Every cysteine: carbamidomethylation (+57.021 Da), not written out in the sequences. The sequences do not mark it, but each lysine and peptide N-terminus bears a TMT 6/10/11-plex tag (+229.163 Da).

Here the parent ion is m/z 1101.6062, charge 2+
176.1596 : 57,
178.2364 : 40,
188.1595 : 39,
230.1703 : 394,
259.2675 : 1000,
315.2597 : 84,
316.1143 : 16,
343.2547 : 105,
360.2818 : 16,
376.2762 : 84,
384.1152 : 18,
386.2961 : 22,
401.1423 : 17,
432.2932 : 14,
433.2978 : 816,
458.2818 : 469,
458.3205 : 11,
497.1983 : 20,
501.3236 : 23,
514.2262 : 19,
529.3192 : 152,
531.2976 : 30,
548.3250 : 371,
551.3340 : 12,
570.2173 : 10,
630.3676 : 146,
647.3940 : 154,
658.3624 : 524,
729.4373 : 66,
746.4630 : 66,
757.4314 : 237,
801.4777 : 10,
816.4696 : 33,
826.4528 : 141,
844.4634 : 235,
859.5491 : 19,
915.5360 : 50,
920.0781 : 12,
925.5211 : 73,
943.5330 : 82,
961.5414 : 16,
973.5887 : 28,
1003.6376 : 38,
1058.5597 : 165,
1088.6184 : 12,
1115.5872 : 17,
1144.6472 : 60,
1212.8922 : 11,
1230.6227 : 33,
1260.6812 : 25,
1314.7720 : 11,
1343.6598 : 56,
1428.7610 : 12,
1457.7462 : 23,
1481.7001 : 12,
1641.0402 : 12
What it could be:
  LDAEVSVDGNNLVVN[Deamidated]GK (confident, 99%)
Molecular formula: C89[13C]8H162N22[15N]2O33; Calculated mass: 2201.1945 Da; Matched intensity: 76%; Protein match: Glyceraldehyde-3-phosphate dehydrogenase 1 (gapA, P09124); Location: 54-70; Observed mass: 2201.198 Da
Matched peaks: 230.1703 is intact tag, 315.2597 is a1, 316.1143 is internal DAE, 343.2547 is b1, 376.2762 is y1, 401.1423 is internal DGNN, 433.2978 is y2, 458.2818 is b2, 501.3236 is a3, 529.3192 is b3, 531.2976 is y3-17, 548.3250 is y3, 630.3676 is y4-17, 647.3940 is y4, 658.3624 is b4, 729.4373 is y5-17, 746.4630 is y5, 757.4314 is b5, 816.4696 is a6, 826.4528 is b6-18, 844.4634 is b6, 859.5491 is y6, 915.5360 is a7, 925.5211 is b7-18, 943.5330 is b7, 973.5887 is y7, 1058.5597 is b8, 1115.5872 is b9, 1144.6472 is y9, 1343.6598 is b11, 1428.7610 is y12-17

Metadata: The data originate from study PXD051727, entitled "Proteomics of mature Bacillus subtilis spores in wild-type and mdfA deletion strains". Sample organism: Bacillus subtilis PY79. The sample: strain: PY79; material: mature spores; extract: high pH reversed-phase peptide fraction; fraction: 2. The digesting enzyme was trypsin. The data come from Orbitrap Fusion.